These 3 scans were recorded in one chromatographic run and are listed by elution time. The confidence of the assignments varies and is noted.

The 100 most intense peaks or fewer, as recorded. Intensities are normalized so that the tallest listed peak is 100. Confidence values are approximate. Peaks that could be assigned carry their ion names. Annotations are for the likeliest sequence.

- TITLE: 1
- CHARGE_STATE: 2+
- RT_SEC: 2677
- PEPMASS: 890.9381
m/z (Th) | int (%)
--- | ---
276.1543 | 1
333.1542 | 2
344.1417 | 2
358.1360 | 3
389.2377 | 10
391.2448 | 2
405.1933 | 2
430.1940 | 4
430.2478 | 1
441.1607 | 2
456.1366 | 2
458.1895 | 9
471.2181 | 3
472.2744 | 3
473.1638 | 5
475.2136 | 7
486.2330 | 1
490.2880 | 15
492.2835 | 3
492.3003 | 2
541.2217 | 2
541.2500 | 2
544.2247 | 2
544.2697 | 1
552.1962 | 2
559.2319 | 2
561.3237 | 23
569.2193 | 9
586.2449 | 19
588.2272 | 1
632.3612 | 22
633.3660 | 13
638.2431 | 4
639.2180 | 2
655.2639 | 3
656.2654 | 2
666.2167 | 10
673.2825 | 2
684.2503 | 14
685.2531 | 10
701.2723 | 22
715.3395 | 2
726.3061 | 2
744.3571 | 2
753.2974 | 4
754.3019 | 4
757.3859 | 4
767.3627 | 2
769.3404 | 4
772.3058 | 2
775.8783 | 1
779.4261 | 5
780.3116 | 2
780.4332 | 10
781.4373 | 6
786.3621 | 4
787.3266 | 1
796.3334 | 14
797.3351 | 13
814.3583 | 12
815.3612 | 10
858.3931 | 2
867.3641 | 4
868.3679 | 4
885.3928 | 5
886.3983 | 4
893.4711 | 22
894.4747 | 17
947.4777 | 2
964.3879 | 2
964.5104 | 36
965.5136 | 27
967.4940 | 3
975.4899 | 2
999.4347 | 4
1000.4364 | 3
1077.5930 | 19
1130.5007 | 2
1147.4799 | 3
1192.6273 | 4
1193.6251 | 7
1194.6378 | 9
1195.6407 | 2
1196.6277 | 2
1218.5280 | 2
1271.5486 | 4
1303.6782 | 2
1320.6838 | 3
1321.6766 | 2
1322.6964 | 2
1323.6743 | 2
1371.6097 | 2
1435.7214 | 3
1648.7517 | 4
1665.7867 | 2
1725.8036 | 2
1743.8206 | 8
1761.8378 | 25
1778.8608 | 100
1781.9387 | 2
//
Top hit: not identified
Some peaks fit a peptide that may have been co-isolated: LDDNQDLANFAATLEK, 2+, precursor 889.43. Ions: 276.1543 (y2), 389.2377 (y3), 458.1895 (b4), 490.2880 (y4), 561.3237 (y5), 586.2449 (b5), 632.3612 (y6), 701.2723 (b6), 779.4261 (y7), 814.3583 (b7), 885.3928 (b8), 893.4711 (y8), 964.5104 (y9), 999.4347 (b9), 1077.5930 (y10), 1192.6273 (y11), 1320.6838 (y12)

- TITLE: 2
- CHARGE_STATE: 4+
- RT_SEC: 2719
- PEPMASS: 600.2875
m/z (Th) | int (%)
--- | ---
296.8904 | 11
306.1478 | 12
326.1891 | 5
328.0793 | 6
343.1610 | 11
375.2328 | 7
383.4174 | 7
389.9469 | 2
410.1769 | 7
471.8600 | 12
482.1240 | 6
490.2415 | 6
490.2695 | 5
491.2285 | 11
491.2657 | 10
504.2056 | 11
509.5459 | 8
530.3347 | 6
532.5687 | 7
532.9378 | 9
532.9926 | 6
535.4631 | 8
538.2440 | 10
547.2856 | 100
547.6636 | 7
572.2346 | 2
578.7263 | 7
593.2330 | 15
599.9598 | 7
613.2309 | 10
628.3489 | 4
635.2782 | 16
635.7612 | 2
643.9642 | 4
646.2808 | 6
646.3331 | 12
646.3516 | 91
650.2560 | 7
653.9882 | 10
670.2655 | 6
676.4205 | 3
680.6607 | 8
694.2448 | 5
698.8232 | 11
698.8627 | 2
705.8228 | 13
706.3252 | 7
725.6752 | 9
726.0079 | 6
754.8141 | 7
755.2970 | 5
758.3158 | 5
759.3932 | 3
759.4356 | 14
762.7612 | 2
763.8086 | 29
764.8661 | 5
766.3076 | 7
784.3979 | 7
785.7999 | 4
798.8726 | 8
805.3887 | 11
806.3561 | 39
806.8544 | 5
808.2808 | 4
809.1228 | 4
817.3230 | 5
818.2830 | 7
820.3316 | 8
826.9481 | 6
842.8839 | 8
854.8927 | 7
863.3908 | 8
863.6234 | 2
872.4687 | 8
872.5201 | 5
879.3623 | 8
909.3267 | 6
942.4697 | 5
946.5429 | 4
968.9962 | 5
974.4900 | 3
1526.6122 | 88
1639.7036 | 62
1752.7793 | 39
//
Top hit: no confident match

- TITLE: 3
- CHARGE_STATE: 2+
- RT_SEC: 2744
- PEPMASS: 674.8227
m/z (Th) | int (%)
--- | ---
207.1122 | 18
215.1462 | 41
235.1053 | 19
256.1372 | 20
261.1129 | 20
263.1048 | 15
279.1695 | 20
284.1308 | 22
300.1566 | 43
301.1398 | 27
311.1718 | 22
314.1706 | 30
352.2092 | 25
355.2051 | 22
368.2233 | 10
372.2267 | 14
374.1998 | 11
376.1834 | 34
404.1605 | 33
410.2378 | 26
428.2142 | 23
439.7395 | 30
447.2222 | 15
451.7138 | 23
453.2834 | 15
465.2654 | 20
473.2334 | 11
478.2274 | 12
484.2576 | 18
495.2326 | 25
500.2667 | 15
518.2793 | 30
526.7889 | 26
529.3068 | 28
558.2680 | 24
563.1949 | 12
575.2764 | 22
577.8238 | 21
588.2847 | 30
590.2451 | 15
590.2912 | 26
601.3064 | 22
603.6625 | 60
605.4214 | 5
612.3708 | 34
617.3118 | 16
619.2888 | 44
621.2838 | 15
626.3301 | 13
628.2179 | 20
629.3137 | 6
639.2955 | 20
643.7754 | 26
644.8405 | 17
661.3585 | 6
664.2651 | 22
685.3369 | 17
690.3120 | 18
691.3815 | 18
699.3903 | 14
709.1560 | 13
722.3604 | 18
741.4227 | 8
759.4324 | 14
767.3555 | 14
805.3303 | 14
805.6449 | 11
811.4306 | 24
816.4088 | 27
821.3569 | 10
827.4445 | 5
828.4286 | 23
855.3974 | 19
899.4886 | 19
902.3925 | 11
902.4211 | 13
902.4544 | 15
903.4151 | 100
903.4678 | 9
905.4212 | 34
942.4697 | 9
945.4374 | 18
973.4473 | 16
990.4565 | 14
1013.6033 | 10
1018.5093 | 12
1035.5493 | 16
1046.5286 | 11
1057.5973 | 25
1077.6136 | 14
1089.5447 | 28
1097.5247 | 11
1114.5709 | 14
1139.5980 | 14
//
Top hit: unidentified

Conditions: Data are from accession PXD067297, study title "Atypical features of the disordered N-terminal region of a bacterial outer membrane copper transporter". The sample derives from Caulobacter vibrioides NA1000. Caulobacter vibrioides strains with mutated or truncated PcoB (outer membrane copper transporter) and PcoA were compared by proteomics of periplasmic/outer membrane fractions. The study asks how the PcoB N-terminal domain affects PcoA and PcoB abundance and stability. The sample: strain: NA1000; medium: PYE. Proteolytic enzyme: trypsin. Instrument: timsTOF Pro.